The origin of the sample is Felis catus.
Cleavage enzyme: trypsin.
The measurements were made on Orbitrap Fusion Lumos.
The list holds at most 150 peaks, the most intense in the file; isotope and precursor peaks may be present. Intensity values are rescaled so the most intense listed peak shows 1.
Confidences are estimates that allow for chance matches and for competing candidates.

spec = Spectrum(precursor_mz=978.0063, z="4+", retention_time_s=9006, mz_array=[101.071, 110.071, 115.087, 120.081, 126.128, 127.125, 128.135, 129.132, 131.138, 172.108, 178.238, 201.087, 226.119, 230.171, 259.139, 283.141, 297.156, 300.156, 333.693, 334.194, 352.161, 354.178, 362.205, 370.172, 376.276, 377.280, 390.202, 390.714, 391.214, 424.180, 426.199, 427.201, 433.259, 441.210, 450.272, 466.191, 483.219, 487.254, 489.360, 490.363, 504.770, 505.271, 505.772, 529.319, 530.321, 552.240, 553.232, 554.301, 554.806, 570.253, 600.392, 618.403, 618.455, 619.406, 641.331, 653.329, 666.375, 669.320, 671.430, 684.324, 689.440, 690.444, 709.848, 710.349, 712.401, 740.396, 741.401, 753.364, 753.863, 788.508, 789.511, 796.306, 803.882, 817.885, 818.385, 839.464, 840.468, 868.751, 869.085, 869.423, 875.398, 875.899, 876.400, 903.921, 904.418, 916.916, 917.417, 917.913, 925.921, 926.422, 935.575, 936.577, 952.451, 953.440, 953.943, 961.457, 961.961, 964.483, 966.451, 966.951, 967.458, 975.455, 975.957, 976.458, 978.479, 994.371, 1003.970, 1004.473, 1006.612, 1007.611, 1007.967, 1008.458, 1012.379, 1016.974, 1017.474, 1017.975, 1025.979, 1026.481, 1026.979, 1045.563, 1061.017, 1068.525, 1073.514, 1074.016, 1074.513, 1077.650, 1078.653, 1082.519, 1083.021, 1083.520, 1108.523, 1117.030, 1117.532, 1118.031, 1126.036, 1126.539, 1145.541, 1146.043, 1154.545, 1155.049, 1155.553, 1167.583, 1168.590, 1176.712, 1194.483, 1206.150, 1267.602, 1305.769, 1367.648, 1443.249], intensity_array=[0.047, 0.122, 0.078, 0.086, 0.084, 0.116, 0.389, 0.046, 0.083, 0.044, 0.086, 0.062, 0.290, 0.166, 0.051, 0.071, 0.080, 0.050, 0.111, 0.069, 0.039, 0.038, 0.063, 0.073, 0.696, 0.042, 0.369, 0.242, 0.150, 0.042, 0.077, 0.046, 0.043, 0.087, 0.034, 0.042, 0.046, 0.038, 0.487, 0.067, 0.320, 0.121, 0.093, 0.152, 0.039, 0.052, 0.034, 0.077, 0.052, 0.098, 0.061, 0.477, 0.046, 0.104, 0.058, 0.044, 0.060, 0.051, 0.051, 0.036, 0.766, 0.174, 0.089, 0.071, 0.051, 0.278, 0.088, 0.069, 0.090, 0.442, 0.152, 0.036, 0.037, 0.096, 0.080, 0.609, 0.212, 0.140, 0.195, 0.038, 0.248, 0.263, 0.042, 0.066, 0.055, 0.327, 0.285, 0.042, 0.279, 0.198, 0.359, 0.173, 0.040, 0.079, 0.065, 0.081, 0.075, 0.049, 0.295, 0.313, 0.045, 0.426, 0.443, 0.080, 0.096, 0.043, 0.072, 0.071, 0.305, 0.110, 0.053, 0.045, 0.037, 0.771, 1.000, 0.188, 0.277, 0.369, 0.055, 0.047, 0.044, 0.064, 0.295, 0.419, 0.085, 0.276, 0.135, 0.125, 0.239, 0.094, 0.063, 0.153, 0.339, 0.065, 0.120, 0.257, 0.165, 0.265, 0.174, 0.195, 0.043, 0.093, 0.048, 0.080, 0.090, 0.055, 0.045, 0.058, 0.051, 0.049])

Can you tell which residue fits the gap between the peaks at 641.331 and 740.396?
The separation is 99.065, consistent with valine (V) at residue mass 99.068.

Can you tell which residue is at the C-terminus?
The residue is lysine (K).

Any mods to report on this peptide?
Yes. Present: a TMT 6/10/11-plex tag on the N-terminus, carbamidomethylation on C1, carbamidomethylation on C9 and a TMT 6/10/11-plex tag on K33.

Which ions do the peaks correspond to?
376.276	y1 +K[TMT6plex]
489.360	y2 +L
618.403	y3 +E
689.440	y4 +A
788.508	y5 +V
935.575	y6 +F
1006.612	y7 +A
1077.650	y8 +A
1176.712	y9 +V
1305.769	y10 +E
390.202	b1 +[TMT6plex]-C[Carbamidomethyl]
487.254	b2 +P
641.331	b4 +PG
740.396	b5 +V
839.464	b6 +V
1167.583	b9 +PAC[Carbamidomethyl]
709.848	b11 2+ +HN
753.364	b12 2+ +S
817.885	b13 2+ +E
875.398	b14 2+ +D
925.921	b15 2+ +T
975.455	b16 2+ +V
1025.979	b17 2+ +T
1082.519	b18 2+ +I
1126.036	b19 2+ +S
1154.545	b20 2+ +G
600.392	y3-H2O
671.430	y4-H2O
916.916	b15-H2O 2+
966.451	b16-H2O 2+
1016.974	b17-H2O 2+
1073.514	b18-H2O 2+
1117.030	b19-H2O 2+
1117.532	b19-NH3 2+
1145.541	b20-H2O 2+
1146.043	b20-NH3 2+
362.205	a1
712.401	a5
201.087	internal AE
226.119	internal PQ
283.141	internal GPQ
297.156	internal PQA
300.156	internal AEV
354.178	internal GPQA
370.172	internal SGPQ
426.199	internal PQAE
450.272	internal PPGVV
101.071	imm. Q
110.071	imm. H
120.081	imm. F
230.171	intact tag
126.128	reporter
127.125	reporter
128.135	reporter
129.132	reporter
131.138	reporter
377.280	y1 iso1
427.201	internal PQAE iso1
490.363	y2 iso1
619.406	y3 iso1
690.444	y4 iso1
710.349	b11 2+ iso1
741.401	b5 iso1
753.863	b12 2+ iso1
789.511	y5 iso1
818.385	b13 2+ iso1
840.468	b6 iso1
875.899	b14 2+ iso1
876.400	b14 2+ iso2
917.417	b15-H2O 2+ iso1
917.913	b15-H2O 2+ iso2
926.422	b15 2+ iso1
936.577	y6 iso1
966.951	b16-H2O 2+ iso1
967.458	b16-H2O 2+ iso2
975.957	b16 2+ iso1
976.458	b16 2+ iso2
1007.611	y7 iso1
1017.474	b17-H2O 2+ iso1
1017.975	b17-H2O 2+ iso2
1026.481	b17 2+ iso1
1026.979	b17 2+ iso2
1074.016	b18-H2O 2+ iso1
1074.513	b18-H2O 2+ iso2
1078.653	y8 iso1
1083.021	b18 2+ iso1
1083.520	b18 2+ iso2
1118.031	b19-NH3 2+ iso1
1126.539	b19 2+ iso1
1155.049	b20 2+ iso1
1155.553	b20 2+ iso2
1168.590	b9 iso1

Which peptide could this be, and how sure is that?
[TMT6plex]-C[Carbamidomethyl]PPGVVPAC[Carbamidomethyl]HNSEDTVTISGPQAEVAAFVAELK[TMT6plex]
Est. probability: 99%

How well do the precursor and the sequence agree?
Theoretical m/z = 978.0036, thus error = +2.7 ppm.

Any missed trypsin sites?
Zero missed sites.

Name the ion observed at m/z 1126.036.
Ion b19 2+ is the peak at m/z 1126.036: the first 19 residues (CPPGVVPACHNSEDTVTIS), charge 2+.